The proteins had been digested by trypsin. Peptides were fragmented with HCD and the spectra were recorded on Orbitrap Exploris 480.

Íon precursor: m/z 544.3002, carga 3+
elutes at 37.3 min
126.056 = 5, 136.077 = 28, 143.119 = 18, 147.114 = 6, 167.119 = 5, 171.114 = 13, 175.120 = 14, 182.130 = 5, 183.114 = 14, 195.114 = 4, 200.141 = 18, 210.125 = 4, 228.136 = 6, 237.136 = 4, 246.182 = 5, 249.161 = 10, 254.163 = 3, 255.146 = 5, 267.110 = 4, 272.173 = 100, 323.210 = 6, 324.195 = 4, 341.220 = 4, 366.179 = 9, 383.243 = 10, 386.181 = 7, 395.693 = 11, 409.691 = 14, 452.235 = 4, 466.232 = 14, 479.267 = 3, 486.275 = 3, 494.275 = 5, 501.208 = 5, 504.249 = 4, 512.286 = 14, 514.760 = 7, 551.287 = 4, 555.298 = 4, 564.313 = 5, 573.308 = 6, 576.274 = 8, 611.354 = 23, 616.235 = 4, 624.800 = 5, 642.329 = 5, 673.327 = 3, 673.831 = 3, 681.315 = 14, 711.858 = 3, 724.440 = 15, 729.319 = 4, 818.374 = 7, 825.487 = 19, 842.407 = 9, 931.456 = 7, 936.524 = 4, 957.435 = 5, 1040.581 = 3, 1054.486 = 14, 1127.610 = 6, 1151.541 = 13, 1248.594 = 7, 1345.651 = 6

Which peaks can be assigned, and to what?
147.114: y1+ +K
246.182: y2+ +V
383.243: y3+ +H
512.286: y4+ +E
611.354: y5+ +V
724.440: y6+ +L
825.487: y7+ +T
1040.581: y9+ +SQ
1127.610: y10+ +S
564.313: y10++
228.136: b2+ +QV
341.220: b3+ +L
494.275: y4-H2O+
936.524: y8-NH3+
210.125: b2-H2O+
323.210: b3-H2O+
324.195: b3-NH3+
486.275: b4-H2O+
573.308: b5-H2O+
200.141: a2+
366.179: internal VEH
479.267: internal LVEH
136.077: imm Y

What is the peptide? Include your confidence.
QVLYSSQTLVEHVK
Match confidence: 0.99
Alternative assignments: none close

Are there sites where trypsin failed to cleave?
Missed cleavages: none.

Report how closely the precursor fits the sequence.
theoretical_mz=544.2982; error=+3.8 ppm.

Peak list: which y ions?
y1, y2, y3, y4, y5, y6, y7, y9 and y10.